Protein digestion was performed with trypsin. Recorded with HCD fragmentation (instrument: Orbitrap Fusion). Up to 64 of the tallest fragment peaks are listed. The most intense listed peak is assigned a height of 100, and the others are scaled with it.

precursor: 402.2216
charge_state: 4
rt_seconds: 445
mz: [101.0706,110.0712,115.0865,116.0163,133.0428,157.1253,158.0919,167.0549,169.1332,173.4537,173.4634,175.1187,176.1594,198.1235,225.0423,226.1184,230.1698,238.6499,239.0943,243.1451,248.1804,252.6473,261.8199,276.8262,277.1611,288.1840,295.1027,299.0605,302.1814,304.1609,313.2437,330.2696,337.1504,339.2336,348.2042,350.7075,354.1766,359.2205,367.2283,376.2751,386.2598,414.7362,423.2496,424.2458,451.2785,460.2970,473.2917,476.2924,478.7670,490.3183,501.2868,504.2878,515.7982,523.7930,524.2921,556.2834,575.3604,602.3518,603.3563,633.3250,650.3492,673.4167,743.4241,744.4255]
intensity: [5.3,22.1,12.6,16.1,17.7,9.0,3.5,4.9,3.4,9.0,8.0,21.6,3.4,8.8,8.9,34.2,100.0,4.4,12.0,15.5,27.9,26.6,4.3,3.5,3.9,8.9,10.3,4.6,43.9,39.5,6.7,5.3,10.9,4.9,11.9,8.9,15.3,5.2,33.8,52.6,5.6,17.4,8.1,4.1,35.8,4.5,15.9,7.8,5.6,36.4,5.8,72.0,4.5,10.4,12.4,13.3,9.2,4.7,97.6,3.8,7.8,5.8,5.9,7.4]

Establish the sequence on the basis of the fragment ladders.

The neutral mass calculated from the precursor m/z 402.2216 and charge 4+ is 1604.857 Da.

y series read C-terminus first; origin at water plus a proton (19.018):
y1 376.2751: +357.2573 = K(+229.16)
y2 490.3183: +114.0432 = N
y3 650.3492: +160.0309 = C(+57.02)
Interval from the last y ion to the full peptide (MH+): 955.52 = an open gap

Stepping through the b ions from the N-terminus, beginning from a proton (1.007):
b1 367.2283: +366.2210 = H with the terminal +229.16
b2 504.2878: +137.0595 = H
b3 603.3563: +99.0685 = V

Between the cleavages of b 603.3563 and y 650.3492, by the precursor mass: 353.17 = an open gap

That gives (+229.16)-HHV[353.17]C(+57.02)NK(+229.16); these steps do not settle the rest.

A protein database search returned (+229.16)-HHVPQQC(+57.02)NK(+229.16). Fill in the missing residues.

353.17 = PQQ (calculated 353.170)
Its calculated mass is 1604.861 Da, and the precursor gives 1604.857.

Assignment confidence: firm
Assigned peaks:
mz,ion
101.0706,imm Q
110.0712,imm H
133.0428,imm C(cam)
198.1235,PQ-CO internal
226.1184,PQ internal
230.1698,cleaved tag
252.6473,b2++
276.8262,b5+++
302.1814,b3++
339.2336,a1+
350.7075,b4++
354.1766,PQQ internal
367.2283,b1+
376.2751,y1+
414.7362,b5++
473.2917,y2-NH3+
476.2924,a2+
478.7670,b6++
490.3183,y2+
504.2878,b2+
575.3604,a3+
603.3563,b3+
633.3250,y3-NH3+
650.3492,y3+